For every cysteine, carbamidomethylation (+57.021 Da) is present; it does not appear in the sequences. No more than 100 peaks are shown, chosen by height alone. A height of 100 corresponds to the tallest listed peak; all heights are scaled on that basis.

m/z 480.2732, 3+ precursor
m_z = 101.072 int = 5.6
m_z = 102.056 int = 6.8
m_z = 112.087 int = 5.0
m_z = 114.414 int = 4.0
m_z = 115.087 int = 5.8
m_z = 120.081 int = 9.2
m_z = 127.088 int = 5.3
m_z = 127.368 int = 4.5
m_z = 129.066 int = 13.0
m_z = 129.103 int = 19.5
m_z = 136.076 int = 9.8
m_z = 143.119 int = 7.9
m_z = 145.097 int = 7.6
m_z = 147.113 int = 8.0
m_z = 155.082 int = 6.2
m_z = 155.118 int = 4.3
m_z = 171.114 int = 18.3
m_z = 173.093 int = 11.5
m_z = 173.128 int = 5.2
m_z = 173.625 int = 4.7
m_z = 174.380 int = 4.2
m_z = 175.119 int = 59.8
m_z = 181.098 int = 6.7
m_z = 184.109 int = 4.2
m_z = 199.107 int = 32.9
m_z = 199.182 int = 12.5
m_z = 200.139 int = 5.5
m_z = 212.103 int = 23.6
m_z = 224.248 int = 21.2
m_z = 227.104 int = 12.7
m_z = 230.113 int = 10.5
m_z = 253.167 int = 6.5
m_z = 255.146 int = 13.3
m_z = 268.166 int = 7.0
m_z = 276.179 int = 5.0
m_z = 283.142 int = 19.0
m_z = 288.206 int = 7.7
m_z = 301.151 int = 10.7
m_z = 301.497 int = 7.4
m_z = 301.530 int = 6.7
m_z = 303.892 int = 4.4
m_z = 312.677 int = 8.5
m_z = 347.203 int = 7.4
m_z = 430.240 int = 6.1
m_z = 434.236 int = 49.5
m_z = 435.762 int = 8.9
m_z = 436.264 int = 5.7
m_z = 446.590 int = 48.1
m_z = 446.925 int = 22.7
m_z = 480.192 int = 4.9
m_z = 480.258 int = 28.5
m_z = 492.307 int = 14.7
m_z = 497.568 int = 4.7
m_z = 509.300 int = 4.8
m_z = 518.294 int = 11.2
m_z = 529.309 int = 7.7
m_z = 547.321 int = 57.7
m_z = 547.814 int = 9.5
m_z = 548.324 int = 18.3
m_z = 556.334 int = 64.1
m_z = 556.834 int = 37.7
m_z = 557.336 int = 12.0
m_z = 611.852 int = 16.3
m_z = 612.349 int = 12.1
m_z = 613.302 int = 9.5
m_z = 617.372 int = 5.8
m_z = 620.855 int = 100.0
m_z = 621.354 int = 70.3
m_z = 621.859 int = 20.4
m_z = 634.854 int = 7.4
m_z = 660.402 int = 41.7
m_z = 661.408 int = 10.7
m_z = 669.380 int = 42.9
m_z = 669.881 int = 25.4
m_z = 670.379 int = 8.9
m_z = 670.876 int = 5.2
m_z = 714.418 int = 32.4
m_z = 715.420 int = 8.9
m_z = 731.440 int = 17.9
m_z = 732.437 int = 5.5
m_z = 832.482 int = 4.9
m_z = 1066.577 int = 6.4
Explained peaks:
| m/z | ion |
|---|---|
| 101.07 | imm Q |
| 102.06 | imm E |
| 112.09 | imm R-NH3 |
| 171.11 | a2 |
| 175.12 | y1 |
| 181.10 | b2-H2O |
| 199.11 | b2 |
| 227.10 | internal-PE |
| 435.76 | y7²⁺ |
| 436.26 | y7²⁺ M+1 |
| 446.59 | y11³⁺ |
| 446.93 | y11³⁺ M+1 |
| 492.31 | y8²⁺ |
| 518.29 | y4 |
| 547.32 | y9-H2O²⁺ |
| 547.81 | y9-NH3²⁺ |
| 556.33 | y9²⁺ |
| 556.83 | y9²⁺ M+1 |
| 557.34 | y9²⁺ M+2 |
| 611.85 | y10-H2O²⁺ |
| 612.35 | y10-H2O²⁺ M+1 |
| 620.86 | y10²⁺ |
| 621.35 | y10²⁺ M+1 |
| 621.86 | y10²⁺ M+2 |
| 669.38 | y11²⁺ |
| 669.88 | y11²⁺ M+1 |
| 670.38 | y11²⁺ M+2 |
| 670.88 | y11²⁺ M+3 |
| 714.42 | y6 |
| 715.42 | y6 M+1 |
ID: TPEQLRPVTIER (99%)
Mods: none; Molecular formula: C62H107N19O20; Calculated mass: 1437.7940 Da; Explained intensity: 59%; Bond coverage: 8 of 11; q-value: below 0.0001; Protein match: Ribonuclease PH (rph, A0ABY6I996); Neutral mass: 1437.798 Da; Order not shown by the fragments: P7-V8, T9-E11
Further peaks fit a co-eluting peptide: GATALLSTAR (2+, m/z 480.78): b2 129.07, b3 230.11, b4 301.15, y3 347.20, y4 434.24, y6 660.40, y7 731.44

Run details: The sample material stems from Streptomyces peucetius subsp. caesius. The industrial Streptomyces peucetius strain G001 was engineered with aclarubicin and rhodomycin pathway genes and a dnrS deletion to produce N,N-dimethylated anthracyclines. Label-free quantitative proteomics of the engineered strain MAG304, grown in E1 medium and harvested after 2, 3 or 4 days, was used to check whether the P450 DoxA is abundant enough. The peptides result from digestion with trypsin. The measurements used Q Exactive HF as the mass spectrometer and HCD for fragmentation.